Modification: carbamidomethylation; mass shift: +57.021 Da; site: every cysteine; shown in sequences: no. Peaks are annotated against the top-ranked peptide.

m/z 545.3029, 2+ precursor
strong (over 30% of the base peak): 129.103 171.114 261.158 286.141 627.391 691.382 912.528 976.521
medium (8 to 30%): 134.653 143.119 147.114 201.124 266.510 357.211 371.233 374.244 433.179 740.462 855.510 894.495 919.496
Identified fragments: 129.103 (y(1)-H2O), 143.119 (a(2)), 147.114 (y(1)), 171.114 (b(2)), 261.158 (y(2)), 286.141 (b(3)), 357.211 (y(3)-NH3), 374.244 (y(3)), 433.179 (int GDIM[Oxidation]), 627.391 (y(6)-CH4SO), 691.382 (y(6)), 912.528 (y(9)-CH4SO), 919.496 (y(8)), 976.521 (y(9))
Proposed sequence: LGDIM[Oxidation]GLLNK
Confidence: 0.99
Runners-up: n/a
Formula: C47H84N12O15S
Calculated mass: 1088.5900 Da
Intensity explained: 82%
Bond coverage: 7 of 9
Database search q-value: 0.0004
Precursor neutral mass: 1088.591 Da
Residues the ladder does not order: M5-L7

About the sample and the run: The analysed material came from Arabidopsis thaliana. Enzymatic digestion was performed using trypsin. Setup: Orbitrap Exploris 480, HCD.